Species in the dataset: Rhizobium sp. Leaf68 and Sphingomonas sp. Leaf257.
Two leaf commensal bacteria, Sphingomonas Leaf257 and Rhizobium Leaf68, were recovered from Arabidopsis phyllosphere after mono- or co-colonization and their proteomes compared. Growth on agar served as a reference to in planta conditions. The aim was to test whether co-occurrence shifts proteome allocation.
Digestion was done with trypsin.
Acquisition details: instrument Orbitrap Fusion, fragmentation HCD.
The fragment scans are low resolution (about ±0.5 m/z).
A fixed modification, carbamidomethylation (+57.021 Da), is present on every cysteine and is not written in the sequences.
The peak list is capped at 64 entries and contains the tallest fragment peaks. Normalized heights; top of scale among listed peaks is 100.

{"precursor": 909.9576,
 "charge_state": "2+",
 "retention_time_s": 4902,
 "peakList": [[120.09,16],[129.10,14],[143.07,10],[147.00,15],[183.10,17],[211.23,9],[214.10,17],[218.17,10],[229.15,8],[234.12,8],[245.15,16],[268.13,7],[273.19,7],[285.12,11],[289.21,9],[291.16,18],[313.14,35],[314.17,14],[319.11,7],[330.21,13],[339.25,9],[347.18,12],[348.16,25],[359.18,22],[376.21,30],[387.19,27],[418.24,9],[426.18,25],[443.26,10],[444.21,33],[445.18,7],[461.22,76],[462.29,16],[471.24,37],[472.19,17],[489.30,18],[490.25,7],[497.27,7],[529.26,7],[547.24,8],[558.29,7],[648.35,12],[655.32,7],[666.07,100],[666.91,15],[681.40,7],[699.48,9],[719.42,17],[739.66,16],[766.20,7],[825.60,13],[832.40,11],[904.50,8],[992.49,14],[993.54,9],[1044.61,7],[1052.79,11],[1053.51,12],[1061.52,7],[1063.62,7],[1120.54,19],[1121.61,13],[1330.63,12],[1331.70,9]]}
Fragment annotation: 147.00 y1 +K, 218.17 y2 +A, 289.21 y3 +A, 418.24 y4 +E, 547.24 y5 +E, 648.35 y6 +T, 719.42 y7 +A, 832.40 y8 +L, 992.49 y9 +C, 1063.62 y10 +A, 1120.54 y11 +G, 1330.63 y13 +PL, 666.07 y13²⁺, 739.66 y14²⁺ +F, 285.12 b4, 489.30 b6 +GF, 699.48 b8 +PL, 129.10 y1-H2O, 529.26 y5-H2O, 268.13 b4-NH3, 471.24 b6-H2O, 681.40 b8-H2O, 143.07 a2, 461.22 a6, 558.29 a7, 120.09 imm. F, 490.25 b6 isotope, 993.54 y9 isotope, 1121.61 y11 isotope, 1331.70 y13 isotope
Peptide matches:
#1 GIGGGFPLGACLATEEAAK, 0.99
Formula: C79H127N21O26S
Precursor mass error: +1.4 ppm
Bond coverage: 14 of 18
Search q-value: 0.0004